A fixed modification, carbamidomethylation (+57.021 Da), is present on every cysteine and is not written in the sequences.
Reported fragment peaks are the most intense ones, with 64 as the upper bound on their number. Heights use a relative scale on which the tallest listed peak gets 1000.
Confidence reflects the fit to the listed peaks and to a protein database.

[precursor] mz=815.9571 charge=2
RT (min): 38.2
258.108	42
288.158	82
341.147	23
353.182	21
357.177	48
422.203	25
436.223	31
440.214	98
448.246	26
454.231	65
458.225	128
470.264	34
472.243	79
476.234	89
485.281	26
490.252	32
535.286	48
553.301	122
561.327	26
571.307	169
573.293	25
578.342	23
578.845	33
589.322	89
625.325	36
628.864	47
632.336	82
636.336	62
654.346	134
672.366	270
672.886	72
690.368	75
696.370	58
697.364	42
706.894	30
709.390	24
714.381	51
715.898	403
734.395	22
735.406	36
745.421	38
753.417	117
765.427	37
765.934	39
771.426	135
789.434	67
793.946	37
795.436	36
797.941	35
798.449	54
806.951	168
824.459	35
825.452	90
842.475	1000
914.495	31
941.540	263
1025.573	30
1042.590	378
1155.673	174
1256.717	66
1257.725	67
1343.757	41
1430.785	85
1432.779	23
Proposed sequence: TVSSTLTVPLREEAK - confident, 99%
Molecular formula: C70H123N19O25
Mass error: +3.6 ppm
Share of listed intensity explained: 70%
Residues whose order the peaks leave open: E12-K15
Labelled peaks: 842.475 [y7], 715.898 [y13++], 1042.590 [y9], 941.540 [y8], 1155.673 [b11], 571.307 [b6-H2O], 806.951 [precursor-H2O++], 771.426 [b8-H2O], 458.225 [b5-H2O], 825.452 [y7-NH3], 476.234 [b5], 589.322 [b6], 1430.785 [y13], 288.158 [b3], 632.336 [y5], 690.368 [b7], 789.434 [b8], 1257.725 [y11 isotope], 1256.717 [y11], 696.370 [internal-PLREEA], 357.177 [b4-H2O], 628.864 [y11++], 1343.757 [y12], 765.934 [y14++ isotope], 745.421 [y6], 765.427 [y14++], 824.459 [y7-H2O], 706.894 [y13-H2O++], 1025.573 [y9-NH3], 561.327 [a6], 578.342 [b11++], 734.395 [b14-NH3++]

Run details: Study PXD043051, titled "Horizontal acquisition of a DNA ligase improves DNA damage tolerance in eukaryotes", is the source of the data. Sample organism: Adineta vaga. The sample: material: whole animal soluble protein extract. Proteins were subjected to digestion with trypsin. Mass spectrometer used: timsTOF Pro.